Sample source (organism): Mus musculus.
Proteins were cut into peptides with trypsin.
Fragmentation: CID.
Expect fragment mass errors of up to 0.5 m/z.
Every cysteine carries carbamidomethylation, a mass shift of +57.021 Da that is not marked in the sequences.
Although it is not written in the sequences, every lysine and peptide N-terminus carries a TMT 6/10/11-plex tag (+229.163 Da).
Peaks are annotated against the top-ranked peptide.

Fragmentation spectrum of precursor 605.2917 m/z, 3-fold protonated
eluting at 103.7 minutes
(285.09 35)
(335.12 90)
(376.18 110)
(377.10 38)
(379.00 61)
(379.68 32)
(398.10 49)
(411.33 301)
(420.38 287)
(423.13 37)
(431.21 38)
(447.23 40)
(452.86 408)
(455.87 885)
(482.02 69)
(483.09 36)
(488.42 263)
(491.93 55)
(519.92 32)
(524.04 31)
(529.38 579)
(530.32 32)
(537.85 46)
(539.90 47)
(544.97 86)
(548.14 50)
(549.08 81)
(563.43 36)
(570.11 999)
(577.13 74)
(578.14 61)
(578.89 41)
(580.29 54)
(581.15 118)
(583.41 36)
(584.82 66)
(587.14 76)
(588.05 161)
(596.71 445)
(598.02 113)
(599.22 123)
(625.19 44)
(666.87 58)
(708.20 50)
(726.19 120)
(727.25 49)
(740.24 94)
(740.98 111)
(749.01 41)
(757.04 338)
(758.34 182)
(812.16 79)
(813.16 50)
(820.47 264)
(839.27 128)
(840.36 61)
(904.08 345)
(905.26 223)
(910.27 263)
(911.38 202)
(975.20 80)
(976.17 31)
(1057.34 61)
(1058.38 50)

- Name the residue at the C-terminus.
  Arginine, R.

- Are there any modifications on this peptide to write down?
  No, none.

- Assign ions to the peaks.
  335.12	y_2
482.02	y_3
757.04	y_5
904.08	y_6
452.86	y_6 2+
975.20	y_7
488.42	y_7 2+
544.97	y_8 2+
625.19	b_3
726.19	b_4
839.27	b_5
910.27	b_6
455.87	b_6 2+
1057.34	b_7
529.38	b_7 2+
666.87	b_9 2+
740.24	b_10 2+
820.47	b_11 2+
708.20	b_4-H2O
599.22	prec-H2O 3+
727.25	b_4 13C
840.36	b_5 13C
905.26	y_6 13C
976.17	y_7 13C
1058.38	b_7 13C

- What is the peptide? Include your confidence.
  TFFTLAFCDFCR (prob. 99%)

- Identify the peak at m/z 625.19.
  mz=625.19; ion=b_3; description=the first 3 residues (TFF), charge 1+

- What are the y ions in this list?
  y2, y3, y5, y6, y7 and y8.

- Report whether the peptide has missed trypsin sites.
  Missed sites: 0.